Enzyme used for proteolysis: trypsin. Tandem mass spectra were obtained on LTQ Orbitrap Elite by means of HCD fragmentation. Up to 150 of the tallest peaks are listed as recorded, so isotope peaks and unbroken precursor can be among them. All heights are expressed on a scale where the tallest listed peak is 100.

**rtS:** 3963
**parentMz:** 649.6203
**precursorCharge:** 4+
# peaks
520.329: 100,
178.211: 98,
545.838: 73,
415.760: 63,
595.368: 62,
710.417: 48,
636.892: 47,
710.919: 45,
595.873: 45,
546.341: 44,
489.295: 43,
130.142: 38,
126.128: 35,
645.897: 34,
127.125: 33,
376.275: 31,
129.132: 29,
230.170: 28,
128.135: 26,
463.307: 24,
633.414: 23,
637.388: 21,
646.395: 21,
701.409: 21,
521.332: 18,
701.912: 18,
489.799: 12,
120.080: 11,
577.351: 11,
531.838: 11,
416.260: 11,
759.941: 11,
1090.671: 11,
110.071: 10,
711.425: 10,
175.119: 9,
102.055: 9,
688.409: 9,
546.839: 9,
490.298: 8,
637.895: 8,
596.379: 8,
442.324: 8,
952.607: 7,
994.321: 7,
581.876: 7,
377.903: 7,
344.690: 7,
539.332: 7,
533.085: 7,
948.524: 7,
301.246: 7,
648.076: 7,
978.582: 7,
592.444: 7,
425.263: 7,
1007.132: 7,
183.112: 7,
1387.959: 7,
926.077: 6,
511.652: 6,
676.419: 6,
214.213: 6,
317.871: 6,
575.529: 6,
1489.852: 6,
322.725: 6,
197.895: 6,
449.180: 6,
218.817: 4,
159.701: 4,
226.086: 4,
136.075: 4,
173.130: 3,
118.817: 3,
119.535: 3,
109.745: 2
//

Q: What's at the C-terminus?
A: Lysine, i.e. K.

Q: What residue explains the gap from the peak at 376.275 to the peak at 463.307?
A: Gap 87.032: serine (S), residue mass 87.032.

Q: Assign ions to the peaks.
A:
m/z 376.275: y1
m/z 463.307: y2
m/z 520.329: y3
m/z 633.414: y4
m/z 948.524: y8
m/z 322.725: b2²⁺
m/z 415.760: b4²⁺
m/z 489.295: b5²⁺
m/z 1090.671: b6
m/z 545.838: b6²⁺
m/z 595.368: b7²⁺
m/z 645.897: b8²⁺
m/z 710.417: b9²⁺
m/z 759.941: b10²⁺
m/z 636.892: b8-H2O²⁺
m/z 701.409: b9-H2O²⁺
m/z 102.055: imm(E)
m/z 120.080: imm(F)
m/z 230.170: tag ion
m/z 126.128: reporter
m/z 127.125: reporter
m/z 128.135: reporter
m/z 129.132: reporter
m/z 130.142: reporter
m/z 416.260: b4²⁺+i
m/z 489.799: b5²⁺+i
m/z 490.298: b5²⁺+2i
m/z 521.332: y3+i
m/z 546.341: b6²⁺+i
m/z 546.839: b6²⁺+2i
m/z 595.873: b7²⁺+i
m/z 596.379: b7²⁺+2i
m/z 637.388: b8-H2O²⁺+i
m/z 637.895: b8-H2O²⁺+2i
m/z 646.395: b8²⁺+i
m/z 701.912: b9-H2O²⁺+i
m/z 710.919: b9²⁺+i
m/z 711.425: b9²⁺+2i

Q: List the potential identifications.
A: {"[TMT6plex]-K[TMT6plex]GADFLVTEVENGGSLGSK[TMT6plex]": 0.99}

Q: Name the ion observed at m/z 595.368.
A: The ion b7²⁺ gives the peak at m/z 595.368; it corresponds to the first 7 residues (KGADFLV), charge 2+.

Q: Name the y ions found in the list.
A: y1, y2, y3, y4 and y8.

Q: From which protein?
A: Pyruvate kinase PKM (Pkm, P52480), residues 188 to 206.